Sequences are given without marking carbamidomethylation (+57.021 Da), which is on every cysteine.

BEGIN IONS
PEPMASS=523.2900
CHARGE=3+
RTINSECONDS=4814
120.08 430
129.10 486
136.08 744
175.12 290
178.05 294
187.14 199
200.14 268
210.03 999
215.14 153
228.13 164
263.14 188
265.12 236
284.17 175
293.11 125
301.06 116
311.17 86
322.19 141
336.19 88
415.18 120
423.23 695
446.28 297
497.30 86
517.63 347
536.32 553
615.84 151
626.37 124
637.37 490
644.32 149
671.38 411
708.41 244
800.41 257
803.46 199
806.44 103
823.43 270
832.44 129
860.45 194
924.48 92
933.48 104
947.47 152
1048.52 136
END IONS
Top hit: KVFAPTTDATITFR
Certainty: firm
Close rivals: nothing close
Elemental formula: C72H114N18O21
Monoisotopic mass: 1566.8406 Da
Matched intensity: 38%
Backbone bonds with an ion: 9 of 13
From protein: Phosphoethanolamine N-methyltransferase 2 (pmt-2, Q22993)
Precursor neutral mass: 1566.848 Da
Order taken from the database: K1-A4, P5-T6
Peak annotations:
120.08  Imm-F
175.12  y1
322.19  y2
415.18  int. PTTD
423.23  y3
446.28  b4
536.32  y4
626.37  b6-H2O
637.37  y5
708.41  y6
823.43  y7
860.45  b8
924.48  y8

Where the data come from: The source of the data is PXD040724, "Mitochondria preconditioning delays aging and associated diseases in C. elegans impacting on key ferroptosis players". Biological source: Caenorhabditis elegans. Experimental condition: material: whole worms; extract: tryptic digest of worm lysate. Peptides were generated by digestion with trypsin. For these measurements the instrument was Q Exactive.